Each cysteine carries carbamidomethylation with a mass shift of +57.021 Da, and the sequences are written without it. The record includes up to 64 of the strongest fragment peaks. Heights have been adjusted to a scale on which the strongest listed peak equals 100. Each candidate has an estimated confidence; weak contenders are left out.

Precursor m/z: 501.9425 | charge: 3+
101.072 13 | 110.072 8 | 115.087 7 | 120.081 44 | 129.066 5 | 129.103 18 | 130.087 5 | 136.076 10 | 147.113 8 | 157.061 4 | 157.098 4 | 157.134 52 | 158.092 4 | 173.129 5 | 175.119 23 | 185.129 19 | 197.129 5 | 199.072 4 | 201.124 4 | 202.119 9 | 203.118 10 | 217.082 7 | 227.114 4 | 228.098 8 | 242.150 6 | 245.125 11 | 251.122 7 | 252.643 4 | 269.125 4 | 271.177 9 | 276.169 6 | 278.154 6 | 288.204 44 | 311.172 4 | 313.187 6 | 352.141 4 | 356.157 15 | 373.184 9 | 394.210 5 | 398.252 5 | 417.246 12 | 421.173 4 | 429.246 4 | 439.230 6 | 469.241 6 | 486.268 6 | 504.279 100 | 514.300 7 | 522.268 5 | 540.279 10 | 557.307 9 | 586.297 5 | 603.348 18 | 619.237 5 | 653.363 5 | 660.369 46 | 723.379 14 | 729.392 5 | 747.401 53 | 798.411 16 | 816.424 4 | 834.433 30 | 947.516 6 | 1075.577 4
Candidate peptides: {"ALSR[+0.9840]QLSSGVSEIR": 0.75, "ALSRQ[+0.9840]LSSGVSEIR": 0.25}
The fragments leave the site open.
Protein: Heat shock protein beta-1 (HSPB1, P04792)
Protein's organism: Homo sapiens
Observed mass: 1502.806 Da
What each peak is under the best match:
175.119  y1
288.204  y2
417.246  y3
504.279  y4
252.643  y4^2
603.348  y5
660.369  y6
747.401  y7
834.433  y8
947.516  y9
1075.577  y10
185.129  b2
429.246  b4
557.307  b5
158.092  y1-NH3
271.177  y2-NH3
486.268  y4-H2O
729.392  y7-H2O
816.424  y8-H2O
540.279  b5-NH3
653.363  b6-NH3
157.134  a2
129.103  GV-CO internal
157.098  GV internal
173.129  LS-CO internal
199.072  SE-H2O internal
201.124  LS internal
217.082  SE internal
227.114  SR[+0.9840]-H2O internal
242.150  QL internal
245.125  SR[+0.9840] internal
373.184  SR[+0.9840]Q internal
101.072  immonium Q

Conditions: Source organism: Homo sapiens. Experimental condition: material: bladder tissue; method: LC-MS/MS, Q Exactive HF. The peptides come from proteins digested with trypsin. Fragment ions were generated by HCD.